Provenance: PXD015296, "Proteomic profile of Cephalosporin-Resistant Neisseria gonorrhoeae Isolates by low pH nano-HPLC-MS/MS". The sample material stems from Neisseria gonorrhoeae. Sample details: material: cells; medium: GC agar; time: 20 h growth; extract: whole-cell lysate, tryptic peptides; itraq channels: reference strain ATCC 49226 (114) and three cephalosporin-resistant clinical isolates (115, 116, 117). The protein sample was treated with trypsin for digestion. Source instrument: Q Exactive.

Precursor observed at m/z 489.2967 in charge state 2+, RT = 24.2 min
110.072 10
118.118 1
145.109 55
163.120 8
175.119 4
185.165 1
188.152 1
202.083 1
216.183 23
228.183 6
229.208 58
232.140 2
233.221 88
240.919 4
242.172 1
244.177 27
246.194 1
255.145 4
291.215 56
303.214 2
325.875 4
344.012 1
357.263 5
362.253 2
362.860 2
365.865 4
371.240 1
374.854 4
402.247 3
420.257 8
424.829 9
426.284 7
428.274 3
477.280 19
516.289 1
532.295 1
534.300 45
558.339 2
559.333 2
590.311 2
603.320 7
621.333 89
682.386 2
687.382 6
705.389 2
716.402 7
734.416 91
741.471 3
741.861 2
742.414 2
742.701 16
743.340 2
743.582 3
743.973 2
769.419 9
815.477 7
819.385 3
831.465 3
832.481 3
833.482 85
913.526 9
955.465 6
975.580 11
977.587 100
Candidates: {"[iTRAQ4plex]-VLSGGEK[iTRAQ4plex]": "99%"}
PTMs: an iTRAQ 4-plex tag on the N-terminus and an iTRAQ 4-plex tag on K7; Chemical formula: C37[13C]6H76N10[15N]2O13; Theoretical neutral mass: 976.5797 Da; Precursor error: -0.9 ppm; Intensity explained: 58%; Measured neutral mass: 976.579 Da
Peak labels: [(291.215, "y1"), (420.257, "y2"), (477.280, "y3"), (534.300, "y4"), (621.333, "y5"), (734.416, "y6"), (244.177, "b1"), (357.263, "b2"), (558.339, "b5"), (687.382, "b6"), (402.247, "y2-H2O"), (516.289, "y4-H2O"), (603.320, "y5-H2O"), (716.402, "y6-H2O"), (426.284, "b3-H2O"), (216.183, "a1"), (977.587, "parent"), (202.083, "int. SGG"), (145.109, "tag ion")]